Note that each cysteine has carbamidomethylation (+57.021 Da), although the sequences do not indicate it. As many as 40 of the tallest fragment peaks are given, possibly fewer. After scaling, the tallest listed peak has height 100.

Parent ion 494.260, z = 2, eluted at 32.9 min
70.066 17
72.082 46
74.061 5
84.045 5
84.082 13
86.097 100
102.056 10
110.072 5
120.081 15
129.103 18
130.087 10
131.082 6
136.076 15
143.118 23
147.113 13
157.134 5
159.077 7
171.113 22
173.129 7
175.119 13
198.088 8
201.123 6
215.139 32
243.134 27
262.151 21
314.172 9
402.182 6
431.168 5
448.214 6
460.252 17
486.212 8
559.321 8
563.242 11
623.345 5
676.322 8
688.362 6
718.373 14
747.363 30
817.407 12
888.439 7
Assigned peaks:
y1 175.119
y4 460.252
y5 559.321
y6 688.362
y7 817.407
y8 888.439
b2 171.113
a2 143.118
V immonium 72.082
E-H2O immonium 84.045
L/I immonium 86.097
E immonium 102.056
Possible peptides:
  VAEQ(+0.98)VGIDR (confident, 99%)
PTMs: deamidation on Q4 | Elemental formula: C41H70N12O16 | Share of listed intensity explained: 45% | Bonds covered: 6 of 8 | Taxon: Homo sapiens | Neutral mass: 986.505 Da | Residues whose order the peaks leave open: G6-D8

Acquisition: The biological material was derived from Homo sapiens. Experimental condition: material: erythroid cells differentiated from umbilical cord blood; fraction: SCX fraction 2; method: label-free, Q Exactive. The peptides result from digestion with trypsin. Tandem mass spectra were obtained by HCD.